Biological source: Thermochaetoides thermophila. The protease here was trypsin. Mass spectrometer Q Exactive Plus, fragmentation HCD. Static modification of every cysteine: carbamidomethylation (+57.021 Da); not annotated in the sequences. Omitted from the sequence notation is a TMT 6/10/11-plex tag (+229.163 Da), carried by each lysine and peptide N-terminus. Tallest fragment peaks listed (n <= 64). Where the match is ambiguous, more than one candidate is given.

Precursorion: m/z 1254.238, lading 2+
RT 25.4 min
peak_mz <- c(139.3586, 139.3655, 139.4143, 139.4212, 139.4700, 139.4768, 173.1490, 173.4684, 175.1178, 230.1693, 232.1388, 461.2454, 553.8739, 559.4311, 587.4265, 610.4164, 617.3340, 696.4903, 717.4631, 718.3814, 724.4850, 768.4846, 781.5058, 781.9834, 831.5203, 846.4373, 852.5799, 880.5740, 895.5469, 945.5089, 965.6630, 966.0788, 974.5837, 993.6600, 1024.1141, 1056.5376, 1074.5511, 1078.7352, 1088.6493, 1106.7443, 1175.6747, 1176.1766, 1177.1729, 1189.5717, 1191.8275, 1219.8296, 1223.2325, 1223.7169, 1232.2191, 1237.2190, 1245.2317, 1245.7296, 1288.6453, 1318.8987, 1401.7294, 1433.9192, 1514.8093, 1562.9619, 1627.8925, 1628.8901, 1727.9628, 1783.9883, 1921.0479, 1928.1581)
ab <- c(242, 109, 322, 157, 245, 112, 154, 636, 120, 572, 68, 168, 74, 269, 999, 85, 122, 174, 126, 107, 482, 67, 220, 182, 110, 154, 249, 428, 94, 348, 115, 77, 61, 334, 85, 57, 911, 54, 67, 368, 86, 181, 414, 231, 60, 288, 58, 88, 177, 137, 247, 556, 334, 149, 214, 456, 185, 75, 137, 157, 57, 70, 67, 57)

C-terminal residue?
The residue is arginine (R).

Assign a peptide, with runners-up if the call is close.
KHGVLLIVDEVQTGVGATGR
Confidence: 99%
Runners-up: -

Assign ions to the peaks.
y1 at 175.1178; whole tag at 230.1693; y2 at 232.1388; y5 at 461.2454; a1 at 559.4311; b1 at 587.4265; y7 at 617.3340; a2 at 696.4903; y8 at 718.3814; b2 at 724.4850; b3 at 781.5058; b10^2 at 781.9834; b11^2 at 831.5203; y9 at 846.4373; a4 at 852.5799; b4 at 880.5740; b12^2 at 895.5469; y10 at 945.5089; a5 at 965.6630; b14-NH3^2 at 966.0788; b14^2 at 974.5837; b5 at 993.6600; b15^2 at 1024.1141; y11-H2O at 1056.5376; y11 at 1074.5511; b6 at 1106.7443; y12 at 1189.5717; a7 at 1191.8275; b7 at 1219.8296; precursor-H2O^2 at 1245.2317; precursor-NH3^2 at 1245.7296; y13 at 1288.6453; b8 at 1318.8987; y14 at 1401.7294; b9 at 1433.9192; y15 at 1514.8093; b10 at 1562.9619; y16 at 1627.8925; y16 isotope at 1628.8901; y18 at 1783.9883; y19 at 1921.0479

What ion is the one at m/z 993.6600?
m/z 993.6600 corresponds to b5, i.e. the first 5 residues (KHGVL), charge 1+.

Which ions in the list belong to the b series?
b1, b2, b3, b4, b5, b6, b7, b8, b9, b10, b11, b12, b14 and b15.